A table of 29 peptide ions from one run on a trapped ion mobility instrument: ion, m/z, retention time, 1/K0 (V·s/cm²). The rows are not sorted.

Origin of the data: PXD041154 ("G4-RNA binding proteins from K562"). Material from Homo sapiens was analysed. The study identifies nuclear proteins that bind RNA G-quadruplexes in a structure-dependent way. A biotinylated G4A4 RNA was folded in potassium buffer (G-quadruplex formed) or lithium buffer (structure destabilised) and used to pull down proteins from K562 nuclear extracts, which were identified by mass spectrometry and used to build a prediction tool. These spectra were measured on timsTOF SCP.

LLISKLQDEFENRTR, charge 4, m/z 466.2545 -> 1/K0 0.770, RT 28.5 min
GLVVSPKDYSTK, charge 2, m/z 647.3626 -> 1/K0 0.963, RT 16.8 min
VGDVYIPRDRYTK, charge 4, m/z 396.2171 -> 1/K0 0.721, RT 16.2 min
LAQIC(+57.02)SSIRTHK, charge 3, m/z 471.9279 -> 1/K0 0.733, RT 12.8 min
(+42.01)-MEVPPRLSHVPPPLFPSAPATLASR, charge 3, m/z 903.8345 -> 1/K0 1.017, RT 34.6 min
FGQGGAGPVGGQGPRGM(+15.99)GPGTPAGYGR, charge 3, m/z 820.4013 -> 1/K0 0.891, RT 16.8 min
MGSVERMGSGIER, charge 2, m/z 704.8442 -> 1/K0 0.981, RT 15.6 min
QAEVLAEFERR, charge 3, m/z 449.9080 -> 1/K0 0.769, RT 23.6 min
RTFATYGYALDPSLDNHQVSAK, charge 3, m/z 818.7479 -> 1/K0 1.027, RT 24.4 min
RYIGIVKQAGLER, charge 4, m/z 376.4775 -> 1/K0 0.739, RT 16.5 min
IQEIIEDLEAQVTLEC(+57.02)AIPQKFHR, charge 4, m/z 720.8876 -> 1/K0 0.906, RT 39.9 min
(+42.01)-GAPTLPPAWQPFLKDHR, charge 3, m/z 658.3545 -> 1/K0 0.826, RT 35.2 min
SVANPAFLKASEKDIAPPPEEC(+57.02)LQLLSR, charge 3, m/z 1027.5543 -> 1/K0 1.124, RT 31.2 min
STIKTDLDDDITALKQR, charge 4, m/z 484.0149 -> 1/K0 0.813, RT 26.0 min
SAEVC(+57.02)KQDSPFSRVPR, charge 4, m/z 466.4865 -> 1/K0 0.783, RT 16.5 min
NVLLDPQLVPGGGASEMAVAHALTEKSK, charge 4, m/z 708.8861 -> 1/K0 0.962, RT 34.1 min
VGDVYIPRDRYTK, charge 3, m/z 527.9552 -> 1/K0 0.770, RT 16.2 min
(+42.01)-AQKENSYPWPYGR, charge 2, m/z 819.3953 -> 1/K0 1.043, RT 25.9 min
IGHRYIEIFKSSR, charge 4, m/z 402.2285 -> 1/K0 0.737, RT 17.3 min
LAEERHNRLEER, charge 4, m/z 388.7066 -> 1/K0 0.707, RT 7.1 min
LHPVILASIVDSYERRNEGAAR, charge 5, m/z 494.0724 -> 1/K0 0.821, RT 30.7 min
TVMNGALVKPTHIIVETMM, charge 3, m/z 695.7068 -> 1/K0 0.865, RT 33.7 min
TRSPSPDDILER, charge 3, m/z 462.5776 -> 1/K0 0.728, RT 19.1 min
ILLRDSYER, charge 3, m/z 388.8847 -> 1/K0 0.719, RT 16.6 min
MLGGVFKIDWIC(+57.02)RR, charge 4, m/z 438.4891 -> 1/K0 0.774, RT 32.7 min
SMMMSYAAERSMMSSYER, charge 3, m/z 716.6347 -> 1/K0 0.904, RT 28.5 min
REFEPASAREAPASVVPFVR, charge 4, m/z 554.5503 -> 1/K0 0.888, RT 24.3 min
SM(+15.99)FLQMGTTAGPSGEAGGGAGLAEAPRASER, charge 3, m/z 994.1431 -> 1/K0 1.183, RT 24.7 min
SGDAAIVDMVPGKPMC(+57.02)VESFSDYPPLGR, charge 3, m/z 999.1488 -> 1/K0 1.018, RT 36.3 min